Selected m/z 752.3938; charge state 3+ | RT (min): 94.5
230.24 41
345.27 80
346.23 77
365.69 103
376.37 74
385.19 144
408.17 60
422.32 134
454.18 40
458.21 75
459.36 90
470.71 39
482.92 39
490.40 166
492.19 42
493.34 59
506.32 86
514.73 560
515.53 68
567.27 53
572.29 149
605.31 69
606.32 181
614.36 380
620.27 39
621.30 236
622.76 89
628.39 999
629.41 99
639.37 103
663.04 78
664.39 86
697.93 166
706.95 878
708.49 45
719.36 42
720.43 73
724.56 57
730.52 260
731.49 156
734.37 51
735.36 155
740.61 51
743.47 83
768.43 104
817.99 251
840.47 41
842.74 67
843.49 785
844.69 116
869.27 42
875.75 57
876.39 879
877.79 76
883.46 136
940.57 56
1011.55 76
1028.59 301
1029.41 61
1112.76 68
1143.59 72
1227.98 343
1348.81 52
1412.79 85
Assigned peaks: y10²⁺ at 706.95, b5 at 843.49, y6²⁺ at 514.73, b9²⁺ at 614.36, y6 at 1028.59, b4 at 730.52, b12²⁺ at 817.99, y3 at 621.30, y2 at 490.40, y10-H2O²⁺ at 697.93, b4 M+1 at 731.49, b11-H2O²⁺ at 735.36, y7²⁺ at 572.29, b13²⁺ at 883.46, b5²⁺ at 422.32, y4 at 768.43, b4²⁺ at 365.69, y8²⁺ at 622.76, b7²⁺ at 506.32, y10 at 1412.79, b10²⁺ at 663.04, y1 at 376.37, y7 at 1143.59, b8 at 1112.76, y6 M+1 at 1029.41, b3 at 567.27
Possible sequences:
* (tmt)-SHLYIPATDPYM(ox)MNK(tmt) (98%)
PTMs: a TMT 6/10/11-plex tag on the N-terminus, oxidation on M12 and a TMT 6/10/11-plex tag on K15; Elemental formula: C96[13C]8H161N21[15N]2O28S2; Matched intensity: 55%; Cleavages seen: 11 of 14; From protein: Citrate lyase alpha chain (PAPYR_9652, A0ABQ8U7X2); Measured neutral mass: 2254.160 Da

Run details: The sample under study is from Paratrimastix pyriformis. Sample conditions: material: cells; tmt channels: differential centrifugation subcellular fractions (LOPIT). The sample was digested using trypsin. Peptides were fragmented with CID and the spectra were recorded on Orbitrap Fusion. Fragment masses are of low resolution, good to about 0.5 m/z.